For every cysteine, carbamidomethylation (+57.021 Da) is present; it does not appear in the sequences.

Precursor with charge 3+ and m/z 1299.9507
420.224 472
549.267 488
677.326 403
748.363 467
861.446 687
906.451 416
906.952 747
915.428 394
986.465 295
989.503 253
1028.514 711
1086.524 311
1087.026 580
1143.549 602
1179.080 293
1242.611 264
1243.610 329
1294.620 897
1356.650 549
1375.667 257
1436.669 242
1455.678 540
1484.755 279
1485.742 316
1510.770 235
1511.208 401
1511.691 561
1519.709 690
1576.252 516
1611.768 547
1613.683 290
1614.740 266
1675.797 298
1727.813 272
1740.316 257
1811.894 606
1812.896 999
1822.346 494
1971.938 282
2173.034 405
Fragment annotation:
915.428: y7
1028.514: y8
1143.549: y9
1242.611: y10
1356.650: y11
1484.755: y12
1811.894: y15
906.451: y15 2+
1971.938: y16
986.465: y16 2+
1086.524: y18 2+
420.224: b4
549.267: b5
677.326: b6
748.363: b7
861.446: b8
989.503: b9
906.952: y15 2+ isotope
1087.026: y18 2+ isotope
1243.610: y10 isotope
1812.896: y15 isotope
First choice: AGKYEQAIQCYTEAISLCPTEKNVDLSTFYQNR (prob. 0.90)
Formula: C169H261N45O57S2 | Matched intensity: 57% | Backbone bonds with an ion: 15 of 32

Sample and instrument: Organisms in this study: Homo sapiens and Mus musculus. The proteins were cleaved with trypsin. Mass spectrometer used: Q Exactive.